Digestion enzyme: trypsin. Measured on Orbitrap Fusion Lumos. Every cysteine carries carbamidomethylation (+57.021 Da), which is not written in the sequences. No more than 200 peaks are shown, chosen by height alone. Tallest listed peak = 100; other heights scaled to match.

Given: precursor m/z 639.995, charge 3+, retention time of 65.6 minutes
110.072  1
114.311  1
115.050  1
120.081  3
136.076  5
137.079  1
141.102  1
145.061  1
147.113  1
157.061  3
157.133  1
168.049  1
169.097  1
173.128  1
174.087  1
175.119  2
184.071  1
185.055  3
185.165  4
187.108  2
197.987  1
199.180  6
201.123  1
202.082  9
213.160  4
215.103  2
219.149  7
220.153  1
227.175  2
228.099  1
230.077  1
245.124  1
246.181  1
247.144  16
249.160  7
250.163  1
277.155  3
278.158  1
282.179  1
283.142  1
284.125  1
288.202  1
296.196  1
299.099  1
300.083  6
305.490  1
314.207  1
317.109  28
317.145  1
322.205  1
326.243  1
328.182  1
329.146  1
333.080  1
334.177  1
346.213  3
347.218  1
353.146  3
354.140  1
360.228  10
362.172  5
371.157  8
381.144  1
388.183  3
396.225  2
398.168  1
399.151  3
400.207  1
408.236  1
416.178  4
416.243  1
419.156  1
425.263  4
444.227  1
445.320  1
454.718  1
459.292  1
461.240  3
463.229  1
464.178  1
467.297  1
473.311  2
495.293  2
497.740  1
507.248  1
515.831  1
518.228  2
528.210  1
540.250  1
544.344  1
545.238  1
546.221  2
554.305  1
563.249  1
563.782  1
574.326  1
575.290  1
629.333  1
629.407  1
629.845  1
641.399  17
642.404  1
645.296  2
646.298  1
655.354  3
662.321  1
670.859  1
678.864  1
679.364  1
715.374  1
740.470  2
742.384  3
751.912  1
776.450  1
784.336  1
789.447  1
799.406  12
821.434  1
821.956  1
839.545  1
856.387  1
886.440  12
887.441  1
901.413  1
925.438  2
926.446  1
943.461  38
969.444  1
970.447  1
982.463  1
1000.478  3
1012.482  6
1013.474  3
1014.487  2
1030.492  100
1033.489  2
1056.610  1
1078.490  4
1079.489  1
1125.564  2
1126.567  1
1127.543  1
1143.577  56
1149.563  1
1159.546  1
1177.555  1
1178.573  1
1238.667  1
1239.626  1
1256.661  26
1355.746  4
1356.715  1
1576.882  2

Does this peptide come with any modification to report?
None.

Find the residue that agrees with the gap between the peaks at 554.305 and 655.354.
A difference of 101.049 is observed; it matches threonine (T), residue mass 101.048.

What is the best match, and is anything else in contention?
1. SNDVFVIISGSGSTEHLR [secure, 99%]

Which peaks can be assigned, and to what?
110.07: Imm-H
120.08: Imm-F
145.06: int(SG)
173.13: int(IS-CO)
174.09: a2
175.12: y1
184.07: b2-H2O
185.06: b2-NH3
185.17: int(VI-CO)
187.11: int(DV-CO)
199.18: int(II-CO)
201.12: int(IS)
202.08: b2
213.16: int(VI)
215.10: int(DV)
219.15: int(VF-CO)
220.15: int(VF-CO) isotope
227.18: int(II)
230.08: int(ND)
247.14: int(VF)
288.20: y2
296.20: int(IIS-H2O)
299.10: b3-H2O
300.08: b3-NH3
314.21: int(IIS)
317.11: b3
326.24: int(VII)
328.18: y5 2+
329.15: int(NDV)
346.21: int(VFV)
347.22: int(VFV) isotope
360.23: int(FVI)
362.17: int(DVF)
388.18: a4
398.17: b4-H2O
399.15: b4-NH3
400.21: y7 2+
408.24: y3-NH3
416.18: b4
425.26: y3
461.24: int(DVFV)
463.23: y9-H2O 2+
473.31: int(FVII)
545.24: b5-H2O
546.22: b5-NH3
554.31: y4
563.25: b5
563.78: y11-NH3 2+
655.35: y5
662.32: b6
742.38: y6
799.41: y7
886.44: y8
887.44: y8 isotope
943.46: y9
1012.48: y10-H2O
1030.49: y10
1125.56: y11-H2O
1126.57: y11-H2O isotope
1143.58: y11
1239.63: y12-NH3
1256.66: y12

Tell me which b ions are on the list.
b2, b3, b4, b5 and b6.

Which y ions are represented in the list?
y1, y2, y3, y4, y5, y6, y7, y8, y9, y10, y11 and y12.

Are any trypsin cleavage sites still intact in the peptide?
There are none.

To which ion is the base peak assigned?
The m/z 1030.492 peak is y10, meaning the last 10 residues (SGSGSTEHLR), charge 1+.